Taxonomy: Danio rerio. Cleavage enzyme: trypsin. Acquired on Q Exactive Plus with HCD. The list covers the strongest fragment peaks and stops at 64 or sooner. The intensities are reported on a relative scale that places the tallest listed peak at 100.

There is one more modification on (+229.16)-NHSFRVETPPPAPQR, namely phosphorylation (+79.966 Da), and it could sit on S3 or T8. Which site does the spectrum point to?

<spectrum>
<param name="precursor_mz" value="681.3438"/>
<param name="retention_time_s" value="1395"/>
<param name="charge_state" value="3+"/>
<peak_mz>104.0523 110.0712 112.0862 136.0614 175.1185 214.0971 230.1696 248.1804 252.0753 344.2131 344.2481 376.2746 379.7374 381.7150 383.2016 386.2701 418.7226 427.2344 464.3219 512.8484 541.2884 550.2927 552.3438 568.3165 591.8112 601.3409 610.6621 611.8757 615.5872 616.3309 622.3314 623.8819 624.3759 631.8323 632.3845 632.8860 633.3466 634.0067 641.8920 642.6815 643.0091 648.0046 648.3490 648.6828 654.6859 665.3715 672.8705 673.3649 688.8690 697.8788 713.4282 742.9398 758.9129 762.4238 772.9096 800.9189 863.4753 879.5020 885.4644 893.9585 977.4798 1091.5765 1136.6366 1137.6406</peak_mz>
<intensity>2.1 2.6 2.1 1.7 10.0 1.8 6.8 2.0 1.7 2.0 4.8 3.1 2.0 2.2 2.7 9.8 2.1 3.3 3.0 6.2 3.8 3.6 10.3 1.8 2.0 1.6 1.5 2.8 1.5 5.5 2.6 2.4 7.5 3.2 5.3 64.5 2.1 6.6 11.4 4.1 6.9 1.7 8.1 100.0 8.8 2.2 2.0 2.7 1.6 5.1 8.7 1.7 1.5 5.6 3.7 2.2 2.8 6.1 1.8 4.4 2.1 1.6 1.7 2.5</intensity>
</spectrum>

Modification at S3 explains y12(2+) at 697.8788, y8 at 863.4753 and y10 at 1091.5765; modification at T8 does not. Modification site S3, peptide (+229.16)-NHS(+79.97)FRVETPPPAPQR.

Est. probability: 99%
Fragment matches: 175.1185 [y1], 568.3165 [y5], 665.3715 [y6], 762.4238 [y7], 381.7150 [y7(2+)], 863.4753 [y8], 1091.5765 [y10], 697.8788 [y12(2+)], 344.2131 [b1], 383.2016 [y3-NH3], 648.3490 [y6-NH3], 800.9189 [y14-H3PO4(2+)], 550.2927 [b3-H3PO4], 427.2344 [b5-H3PO4(2+)], 541.2884 [b7-H3PO4(2+)], 591.8112 [b8-H3PO4(2+)], 688.8690 [b10-H3PO4(2+)], 772.9096 [b12-H3PO4(2+)], 885.4644 [b14-H3PO4(2+)], 648.6828 [prec-H3PO4(3+)], 110.0712 [Imm-H], 112.0862 [Imm-R-NH3], 230.1696 [cleaved tag]